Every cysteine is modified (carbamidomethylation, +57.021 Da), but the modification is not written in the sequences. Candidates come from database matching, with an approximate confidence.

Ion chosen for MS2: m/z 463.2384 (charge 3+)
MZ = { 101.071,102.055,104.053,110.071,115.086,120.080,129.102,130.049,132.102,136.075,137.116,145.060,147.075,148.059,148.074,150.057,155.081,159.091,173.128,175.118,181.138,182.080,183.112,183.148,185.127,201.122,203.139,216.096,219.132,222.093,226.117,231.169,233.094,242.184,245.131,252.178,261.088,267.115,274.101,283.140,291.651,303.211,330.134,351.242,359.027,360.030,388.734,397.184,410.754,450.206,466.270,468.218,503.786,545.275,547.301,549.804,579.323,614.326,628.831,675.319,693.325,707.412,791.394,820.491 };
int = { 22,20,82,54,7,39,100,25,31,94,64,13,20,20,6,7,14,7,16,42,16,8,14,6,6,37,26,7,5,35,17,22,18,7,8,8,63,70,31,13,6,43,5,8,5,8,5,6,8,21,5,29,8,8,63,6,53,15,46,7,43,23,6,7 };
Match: MYSGELKFEKR
Confidence: 99%
Other contenders: -
PTMs: none
Chemical formula: C62H98N16O18S
Error: -2.3 ppm
Bond coverage: 8 of 10
Residues whose order the peaks leave open: G4-E5, F8-E9
Peak labels: 102.055 is immonium E | 104.053 is immonium M | 120.080 is immonium F | 136.075 is immonium Y | 175.118 is y1 | 267.115 is a2 | 274.101 is int SGE | 303.211 is y2 | 410.754 is y6 2+ | 466.270 is y7-H2O 2+ | 503.786 is y8 2+ | 547.301 is y9 2+ | 579.323 is y4 | 628.831 is y10 2+ | 707.412 is y5 | 820.491 is y6

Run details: Source species: Homo sapiens. Sample details: material: cell lysate; method: SILAC, Q Exactive; silac pair: MCF-10A vs MCF-7. The data were collected using HCD fragmentation.